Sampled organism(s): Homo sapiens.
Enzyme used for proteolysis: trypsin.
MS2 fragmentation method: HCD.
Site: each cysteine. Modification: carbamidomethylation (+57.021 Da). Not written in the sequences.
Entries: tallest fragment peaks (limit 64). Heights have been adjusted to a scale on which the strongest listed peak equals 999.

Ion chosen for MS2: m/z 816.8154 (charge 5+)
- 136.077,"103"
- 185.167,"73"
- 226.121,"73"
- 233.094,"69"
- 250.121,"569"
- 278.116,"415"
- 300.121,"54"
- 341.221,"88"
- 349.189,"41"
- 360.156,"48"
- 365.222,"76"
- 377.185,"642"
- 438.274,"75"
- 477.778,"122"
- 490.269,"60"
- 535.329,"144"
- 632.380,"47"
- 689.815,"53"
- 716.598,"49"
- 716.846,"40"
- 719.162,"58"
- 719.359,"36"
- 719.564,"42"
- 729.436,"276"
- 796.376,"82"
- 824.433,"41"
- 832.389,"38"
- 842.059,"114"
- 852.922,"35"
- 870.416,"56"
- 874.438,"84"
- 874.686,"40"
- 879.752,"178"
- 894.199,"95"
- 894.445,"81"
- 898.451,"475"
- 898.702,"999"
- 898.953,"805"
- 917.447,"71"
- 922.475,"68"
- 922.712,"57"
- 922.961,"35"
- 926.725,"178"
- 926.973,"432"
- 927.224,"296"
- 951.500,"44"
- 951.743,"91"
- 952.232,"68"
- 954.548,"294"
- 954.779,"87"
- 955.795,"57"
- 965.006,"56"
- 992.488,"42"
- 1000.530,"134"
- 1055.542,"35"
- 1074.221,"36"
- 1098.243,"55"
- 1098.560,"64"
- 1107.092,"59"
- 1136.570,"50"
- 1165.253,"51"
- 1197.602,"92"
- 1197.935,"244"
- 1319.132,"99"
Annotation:
m/z 341.221: y3
m/z 438.274: y4
m/z 535.329: y5
m/z 632.380: y6
m/z 729.436: y7
m/z 365.222: y7 2+
m/z 954.548: y9
m/z 477.778: y9 2+
m/z 965.006: y18 2+
m/z 1000.530: y19 2+
m/z 1107.092: y21 2+
m/z 1074.221: y30 3+
m/z 1165.253: y33 3+
m/z 1197.602: y34 3+
m/z 278.116: b2
m/z 377.185: b3
m/z 490.269: b4
m/z 917.447: b9
m/z 360.156: b3-NH3
m/z 250.121: a2
m/z 349.189: a3
m/z 300.121: int(PSD)
m/z 136.077: immonium Y
m/z 1197.935: y34 3+ isotope
Rank 1: NYVLPSDAGGSYKEEEKNVASDANHSLHLPQPPPPPPK - probable, 90%
Modified residues: none
Chemical formula: C181H275N49O59
Monoisotopic mass: 4079.0025 Da
Mass error: +9.3 ppm
Species: Homo sapiens
Neutral mass: 4079.041 Da